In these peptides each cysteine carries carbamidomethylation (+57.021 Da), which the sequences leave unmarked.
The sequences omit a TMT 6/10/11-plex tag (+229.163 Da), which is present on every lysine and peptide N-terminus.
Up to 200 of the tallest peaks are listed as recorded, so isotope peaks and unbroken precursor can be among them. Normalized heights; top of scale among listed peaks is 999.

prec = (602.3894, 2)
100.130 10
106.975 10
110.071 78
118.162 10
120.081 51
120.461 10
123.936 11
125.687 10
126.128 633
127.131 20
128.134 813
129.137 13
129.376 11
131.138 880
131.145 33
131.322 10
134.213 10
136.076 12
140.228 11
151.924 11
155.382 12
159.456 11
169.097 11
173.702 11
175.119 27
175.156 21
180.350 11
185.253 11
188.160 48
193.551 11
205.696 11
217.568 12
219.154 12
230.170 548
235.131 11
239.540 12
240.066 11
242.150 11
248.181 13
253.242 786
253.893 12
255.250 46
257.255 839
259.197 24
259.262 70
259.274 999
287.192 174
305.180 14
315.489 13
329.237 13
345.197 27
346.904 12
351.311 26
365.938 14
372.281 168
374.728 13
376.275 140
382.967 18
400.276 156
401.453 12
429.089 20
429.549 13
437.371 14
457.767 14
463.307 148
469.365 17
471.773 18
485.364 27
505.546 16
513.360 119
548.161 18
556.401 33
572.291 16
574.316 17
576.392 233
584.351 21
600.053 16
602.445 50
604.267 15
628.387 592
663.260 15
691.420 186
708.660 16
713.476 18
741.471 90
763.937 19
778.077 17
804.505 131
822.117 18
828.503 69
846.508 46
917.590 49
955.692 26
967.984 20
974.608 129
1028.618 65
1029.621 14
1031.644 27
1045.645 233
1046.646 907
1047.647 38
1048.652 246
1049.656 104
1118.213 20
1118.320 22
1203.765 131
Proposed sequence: GILDLSK
ID confidence: 0.50
Next best: GILDISK 0.50
Leucine and isoleucine cannot be told apart here.
Neutral mass: 1202.764 Da
Interpreted peaks, assuming the first: 376.275 y1, 463.307 y2, 576.392 y3, 691.420 y4, 804.505 y5, 917.590 y6, 287.192 b1, 400.276 b2, 513.360 b3, 628.387 b4, 741.471 b5, 828.503 b6, 259.197 a1, 372.281 a2, 485.364 a3, 713.476 a5, 1203.765 precursor, 230.170 tag ion, 126.128 reporter, 127.131 reporter, 128.134 reporter, 129.137 reporter, 131.138 reporter, 131.145 reporter

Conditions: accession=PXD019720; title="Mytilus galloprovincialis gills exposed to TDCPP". Sample source (organism): Mytilus galloprovincialis. Sample details: run type: fraction series; material: gills; mixed conditions: control, solvent control (acetone) and TDCPP 10 µg/L at 7 and 28 days; extract: high pH reversed-phase peptide fraction; fraction: fraction 6. For digestion, trypsin was used. Measurements were performed with LTQ Orbitrap Elite as the instrument.